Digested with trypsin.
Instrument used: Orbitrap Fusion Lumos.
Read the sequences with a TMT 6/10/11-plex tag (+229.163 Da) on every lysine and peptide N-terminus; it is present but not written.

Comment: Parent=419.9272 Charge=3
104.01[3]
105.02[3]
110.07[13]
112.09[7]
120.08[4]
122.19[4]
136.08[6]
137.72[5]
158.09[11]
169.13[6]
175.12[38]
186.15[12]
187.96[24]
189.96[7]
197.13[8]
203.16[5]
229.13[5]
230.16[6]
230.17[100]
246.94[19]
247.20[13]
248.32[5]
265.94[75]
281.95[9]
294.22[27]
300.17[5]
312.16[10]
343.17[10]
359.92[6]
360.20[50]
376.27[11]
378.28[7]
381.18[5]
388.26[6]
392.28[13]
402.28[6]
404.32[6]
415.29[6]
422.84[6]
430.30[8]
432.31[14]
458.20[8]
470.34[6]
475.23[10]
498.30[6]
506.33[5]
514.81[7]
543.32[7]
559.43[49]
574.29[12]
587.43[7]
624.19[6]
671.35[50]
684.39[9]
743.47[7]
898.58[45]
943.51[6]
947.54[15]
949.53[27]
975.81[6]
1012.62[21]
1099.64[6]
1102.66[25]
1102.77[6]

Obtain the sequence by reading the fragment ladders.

The precursor at m/z 419.9272, charge 3+, has a neutral mass of 1256.760 Da.

y series, C-terminal end first, starting from the mass of water plus a proton (19.018):
y1 175.12: +156.10 = R
y3 360.20: +185.08 = a mass that would fit A + N, or G + Q
y4 475.23: +115.03 = D
y5 574.29: +99.06 = V
y6 671.35: +97.06 = P
What remains between the final y ion and the whole peptide (MH+)? 586.42 = K(+229.16) with the terminal +229.16

b series (read from the N-terminus; start 1.007, a proton):
b1 587.43: +586.42 = K(+229.16) with the terminal +229.16
b ion 898.58: +311.15 = an unread stretch
b ion 1012.62: +114.04 = N
Mass difference, last b ion to MH+ minus H2O: 227.14 = a mass that would fit A + R, or L/I + N, or Q + V

Across the two ladders, b 1012.62 to the complement of y 175.12: 71.03 = A

The sequence assigned to this spectrum is KPVDNAR, and its computed mass is 1256.761 Da.

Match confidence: 99%
Peak annotations: 230.17 = cleaved tag | 671.35 = y6+ | 360.20 = y3+ | 559.43 = a1+ | 898.58 = b4+ | 175.12 = y1+ | 294.22 = b1++ | 1012.62 = b5+ | 392.28 = b3++ | 574.29 = y5+ | 158.09 = y1-NH3+ | 343.17 = y3-NH3+ | 312.16 = int(PVD) | 475.23 = y4+ | 458.20 = y4-NH3+ | 587.43 = b1+ | 112.09 = R-NH3 immonium | 498.30 = b5-NH3++ | 229.13 = y2-NH3+